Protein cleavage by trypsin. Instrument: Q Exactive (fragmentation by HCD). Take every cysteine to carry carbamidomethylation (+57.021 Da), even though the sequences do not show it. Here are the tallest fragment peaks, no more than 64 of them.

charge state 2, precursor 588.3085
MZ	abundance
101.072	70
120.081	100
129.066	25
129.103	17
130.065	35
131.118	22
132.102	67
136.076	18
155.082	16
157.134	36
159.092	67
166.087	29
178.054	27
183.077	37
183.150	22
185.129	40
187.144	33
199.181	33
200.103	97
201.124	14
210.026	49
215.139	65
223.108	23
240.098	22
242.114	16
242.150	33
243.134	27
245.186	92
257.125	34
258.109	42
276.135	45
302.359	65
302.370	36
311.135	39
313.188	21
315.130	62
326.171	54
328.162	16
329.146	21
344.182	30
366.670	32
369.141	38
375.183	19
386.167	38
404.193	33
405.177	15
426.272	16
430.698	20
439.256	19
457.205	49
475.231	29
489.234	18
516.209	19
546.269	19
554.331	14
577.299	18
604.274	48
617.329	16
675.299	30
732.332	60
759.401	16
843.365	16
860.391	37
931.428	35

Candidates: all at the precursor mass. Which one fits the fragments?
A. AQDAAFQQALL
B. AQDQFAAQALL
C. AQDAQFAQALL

A, sequence AQDAAFQQALL.

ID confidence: 99%
Assignments: 101.072 Q immonium | 120.081 F immonium | 132.102 y1 | 183.077 b2-NH3 | 200.103 b2 | 245.186 y2 | 258.109 int(DAA) | 313.188 int(QAL) | 315.130 b3 | 328.162 int(QQA) | 369.141 b4-NH3 | 386.167 b4 | 404.193 int(FQQ) | 405.177 int(DAAF) | 426.272 y4-H2O | 457.205 b5 | 475.231 int(AFQQ) | 604.274 b6 | 732.332 b7 | 843.365 b8-NH3 | 860.391 b8 | 931.428 b9